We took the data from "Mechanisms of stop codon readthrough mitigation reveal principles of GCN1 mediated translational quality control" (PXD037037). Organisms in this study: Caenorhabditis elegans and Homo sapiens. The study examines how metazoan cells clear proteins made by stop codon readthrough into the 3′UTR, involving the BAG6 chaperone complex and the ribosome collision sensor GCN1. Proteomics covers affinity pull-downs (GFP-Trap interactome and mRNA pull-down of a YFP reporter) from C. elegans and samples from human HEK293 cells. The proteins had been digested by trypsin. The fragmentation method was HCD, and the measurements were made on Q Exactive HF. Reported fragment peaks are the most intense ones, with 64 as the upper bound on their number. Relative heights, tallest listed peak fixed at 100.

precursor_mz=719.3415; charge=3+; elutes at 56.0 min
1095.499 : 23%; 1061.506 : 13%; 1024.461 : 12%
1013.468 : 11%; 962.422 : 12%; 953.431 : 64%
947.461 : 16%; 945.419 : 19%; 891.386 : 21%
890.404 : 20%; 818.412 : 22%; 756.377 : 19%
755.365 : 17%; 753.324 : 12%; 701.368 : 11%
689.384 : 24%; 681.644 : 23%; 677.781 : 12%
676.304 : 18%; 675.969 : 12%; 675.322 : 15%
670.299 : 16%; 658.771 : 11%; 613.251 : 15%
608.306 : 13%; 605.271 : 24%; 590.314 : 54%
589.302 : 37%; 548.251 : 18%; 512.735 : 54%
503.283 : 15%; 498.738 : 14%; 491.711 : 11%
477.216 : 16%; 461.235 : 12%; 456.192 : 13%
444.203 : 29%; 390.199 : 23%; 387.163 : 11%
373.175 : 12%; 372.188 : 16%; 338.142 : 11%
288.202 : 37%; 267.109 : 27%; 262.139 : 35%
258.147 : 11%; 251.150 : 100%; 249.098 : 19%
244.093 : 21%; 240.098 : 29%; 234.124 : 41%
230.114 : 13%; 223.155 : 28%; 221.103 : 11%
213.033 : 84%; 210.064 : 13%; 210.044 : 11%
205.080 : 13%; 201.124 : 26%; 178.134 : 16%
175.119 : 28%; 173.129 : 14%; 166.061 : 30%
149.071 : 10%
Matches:
  LHMDRNEGAANEEVSLQDK (almost certain, 99%)
Modified residues: none
Calculated monoisotopic mass: 2154.9964 Da
Error: +2.9 ppm
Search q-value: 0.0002
Protein match: DNA replication licensing factor MCM7 (mcm-7, O16297)
Neutral mass: 2155.003 Da
Peaks accounted for: 173.13 [SL-CO internal], 201.12 [SL internal], 223.16 [a2], 244.09 [NE internal], 251.15 [b2], 262.14 [y2], 372.19 [y3-H2O], 373.18 [y3-NH3], 390.20 [y3], 477.22 [b8++], 503.28 [y4], 512.74 [b9++], 548.25 [b10++], 590.31 [y5], 605.27 [b11++], 681.64 [y18+++], 689.38 [y6], 818.41 [y7], 947.46 [y8], 953.43 [b8], 1024.46 [b9], 1061.51 [y9], 1095.50 [b10]